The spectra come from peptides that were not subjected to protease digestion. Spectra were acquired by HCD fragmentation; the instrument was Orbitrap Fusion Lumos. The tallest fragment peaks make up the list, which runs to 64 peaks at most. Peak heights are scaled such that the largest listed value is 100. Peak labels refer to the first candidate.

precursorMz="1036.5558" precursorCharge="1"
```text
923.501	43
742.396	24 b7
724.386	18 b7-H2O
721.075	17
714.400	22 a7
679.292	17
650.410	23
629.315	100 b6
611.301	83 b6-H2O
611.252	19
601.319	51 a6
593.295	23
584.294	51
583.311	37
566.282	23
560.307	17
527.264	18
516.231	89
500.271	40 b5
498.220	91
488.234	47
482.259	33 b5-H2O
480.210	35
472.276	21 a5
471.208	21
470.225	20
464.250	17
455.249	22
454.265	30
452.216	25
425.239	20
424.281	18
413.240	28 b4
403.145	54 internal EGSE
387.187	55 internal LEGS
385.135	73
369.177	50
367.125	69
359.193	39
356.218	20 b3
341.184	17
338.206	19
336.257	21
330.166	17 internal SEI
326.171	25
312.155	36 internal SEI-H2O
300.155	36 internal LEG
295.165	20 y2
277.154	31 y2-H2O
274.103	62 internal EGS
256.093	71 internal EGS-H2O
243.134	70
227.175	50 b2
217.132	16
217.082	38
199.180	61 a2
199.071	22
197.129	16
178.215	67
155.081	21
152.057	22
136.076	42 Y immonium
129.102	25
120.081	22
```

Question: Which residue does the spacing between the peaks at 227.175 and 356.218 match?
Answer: The spacing of 129.043 matches glutamate (E), whose residue mass is 129.043.

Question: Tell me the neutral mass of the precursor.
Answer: Evaluating 1 × (m/z − 1.00728) gives 1035.549 Da.

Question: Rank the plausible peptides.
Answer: LLEGSEIYL, 99%

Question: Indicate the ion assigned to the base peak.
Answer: m/z 629.315 is identified as b6, representing the first 6 residues (LLEGSE), charge 1+.

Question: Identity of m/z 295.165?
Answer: m/z 295.165 is y2: the last 2 residues (YL), charge 1+.

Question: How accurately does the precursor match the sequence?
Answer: The error is -0.3 ppm relative to the theoretical m/z of 1036.5561.

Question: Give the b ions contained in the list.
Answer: b2, b3, b4, b5, b6 and b7.